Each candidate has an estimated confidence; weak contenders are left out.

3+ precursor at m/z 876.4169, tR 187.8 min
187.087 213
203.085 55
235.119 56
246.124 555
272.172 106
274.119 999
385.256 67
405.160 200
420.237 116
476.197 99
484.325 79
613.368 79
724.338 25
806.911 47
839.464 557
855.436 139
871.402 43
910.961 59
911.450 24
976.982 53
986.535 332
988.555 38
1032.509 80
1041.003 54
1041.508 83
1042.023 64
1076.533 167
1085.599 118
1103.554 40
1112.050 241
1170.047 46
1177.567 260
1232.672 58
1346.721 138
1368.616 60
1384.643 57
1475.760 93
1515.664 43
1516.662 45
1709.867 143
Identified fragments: internal MA (203.085), internal PH (235.119), a_2 (246.124), y_2 (272.172), b_2 (274.119), y_3 (385.256), b_3 (405.160), y_7++ (420.237), b_4 (476.197), y_4 (484.325), y_5 (613.368), internal PHENFV (724.338), y_13++ (806.911), y_7 (839.464), y_14++ (855.436), y_15-NH3++ (910.961), y_16++ (976.982), y_8 (986.535), y_17++ (1041.003), y_17++ isotope (1041.508), y_18++ (1076.533), y_9 (1085.599), y_19++ (1112.050), y_20++ (1177.567), y_10 (1232.672), y_11 (1346.721), y_12 (1475.760), y_14 (1709.867)
Peptide candidates:
* SWMAAQDQPHENFVFPEEVLPR (prob. 99%)
Mods: none; Elemental formula: C119H171N31O35S; Monoisotopic mass: 2626.2275 Da; Precursor mass error: +0.5 ppm; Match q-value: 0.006

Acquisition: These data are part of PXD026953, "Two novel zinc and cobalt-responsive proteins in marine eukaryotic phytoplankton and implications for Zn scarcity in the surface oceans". Sample details: organism: Thalassiosira pseudonana; strain: CCMP1335; material: whole cells; treatment: zinc added (no cobalt); time: log phase; medium: EDTA-buffered trace metal seawater medium. Proteolytic enzyme: trypsin. Instrument = Q Exactive.